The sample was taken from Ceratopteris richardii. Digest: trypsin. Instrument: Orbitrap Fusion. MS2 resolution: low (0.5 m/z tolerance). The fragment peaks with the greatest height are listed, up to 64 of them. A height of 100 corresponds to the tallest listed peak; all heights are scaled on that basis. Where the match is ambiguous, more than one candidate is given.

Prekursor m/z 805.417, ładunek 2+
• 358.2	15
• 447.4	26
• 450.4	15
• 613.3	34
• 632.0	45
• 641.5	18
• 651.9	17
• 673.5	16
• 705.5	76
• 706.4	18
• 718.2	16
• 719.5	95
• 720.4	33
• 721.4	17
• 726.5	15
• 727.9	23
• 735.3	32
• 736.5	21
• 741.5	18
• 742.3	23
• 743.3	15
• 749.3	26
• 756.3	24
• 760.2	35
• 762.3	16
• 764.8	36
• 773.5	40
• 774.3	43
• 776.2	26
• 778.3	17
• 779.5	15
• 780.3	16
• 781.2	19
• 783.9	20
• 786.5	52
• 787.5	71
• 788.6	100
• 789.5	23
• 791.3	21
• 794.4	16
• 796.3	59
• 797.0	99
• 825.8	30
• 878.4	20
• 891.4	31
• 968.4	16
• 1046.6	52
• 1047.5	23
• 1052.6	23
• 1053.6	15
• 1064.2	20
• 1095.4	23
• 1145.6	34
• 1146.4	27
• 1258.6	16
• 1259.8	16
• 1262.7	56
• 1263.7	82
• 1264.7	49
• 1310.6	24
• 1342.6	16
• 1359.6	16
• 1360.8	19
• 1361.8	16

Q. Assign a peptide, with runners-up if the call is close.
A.
1. LHTIVIM[Oxidation]GPSDEGPK - 0.99

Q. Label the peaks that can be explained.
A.
  447.4 b4-H2O
  786.5 y8
  796.3 p-H2O^2
  1046.6 y10
  1047.5 y10 iso1
  1145.6 y11
  1146.4 y11 iso1
  1258.6 y12
  1342.6 y13-NH3
  1359.6 y13

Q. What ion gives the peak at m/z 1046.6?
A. m/z 1046.6 is assigned as y10, that is, the last 10 residues (IMGPSDEGPK), charge 1+.

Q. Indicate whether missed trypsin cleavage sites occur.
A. No missed sites.

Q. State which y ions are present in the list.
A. y8, y10, y11, y12 and y13.

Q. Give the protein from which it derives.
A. PITH domain-containing protein (KP509_33G013600, A0A8T2QP74), residues 69 to 83.